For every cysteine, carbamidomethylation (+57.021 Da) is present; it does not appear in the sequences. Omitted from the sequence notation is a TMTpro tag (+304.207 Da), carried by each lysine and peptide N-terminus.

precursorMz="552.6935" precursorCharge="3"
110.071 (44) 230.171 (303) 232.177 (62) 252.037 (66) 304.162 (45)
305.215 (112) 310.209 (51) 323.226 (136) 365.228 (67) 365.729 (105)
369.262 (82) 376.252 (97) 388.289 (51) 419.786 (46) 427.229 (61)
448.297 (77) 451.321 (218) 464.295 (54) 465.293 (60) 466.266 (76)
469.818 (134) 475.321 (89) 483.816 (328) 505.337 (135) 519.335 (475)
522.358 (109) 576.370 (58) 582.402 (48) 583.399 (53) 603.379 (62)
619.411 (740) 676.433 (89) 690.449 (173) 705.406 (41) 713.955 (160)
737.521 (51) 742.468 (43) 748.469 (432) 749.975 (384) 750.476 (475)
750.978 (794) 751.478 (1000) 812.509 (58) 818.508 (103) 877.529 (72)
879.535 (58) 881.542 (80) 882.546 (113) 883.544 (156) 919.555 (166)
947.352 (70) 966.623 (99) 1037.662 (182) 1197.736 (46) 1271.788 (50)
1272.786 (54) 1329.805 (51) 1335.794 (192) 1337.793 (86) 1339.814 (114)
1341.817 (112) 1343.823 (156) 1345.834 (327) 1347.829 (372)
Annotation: cleaved tag (305.22), y(3)^2 (310.21), b(1)^2 (369.26), b(2)^2 (419.79), b(3)^2 (448.30), y(1) (451.32), b(4)^2 (483.82), b(5)^2 (519.34), y(2) (522.36), b(7)^2 (603.38), y(3) (619.41), y(4) (690.45), b(1) (737.52), y(6) (818.51), y(7) (919.56), b(4) (966.62), b(5) (1037.66)
Peptide: KTGAAPAK
Estimated confidence: very strong, 99%
PTMs: only the fixed ones
Molecular formula: C56[13C]21H133N13[15N]6O19
Error: +2.1 ppm
Intensity explained: 30%
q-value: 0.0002
Protein match: Dihydrolipoyllysine-residue succinyltransferase component of 2-oxoglutarate dehydrogenase complex, mitochondrial (Dlst, Q9D2G2)
Location: 146-153
Observed mass: 1655.059 Da
Stretches of unproven order: none

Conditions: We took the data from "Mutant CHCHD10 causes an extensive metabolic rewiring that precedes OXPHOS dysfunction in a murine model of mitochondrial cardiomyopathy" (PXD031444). The sample is from Mus musculus. Cleaved with trypsin. MS2 spectra: HCD, acquired on Orbitrap Fusion Lumos.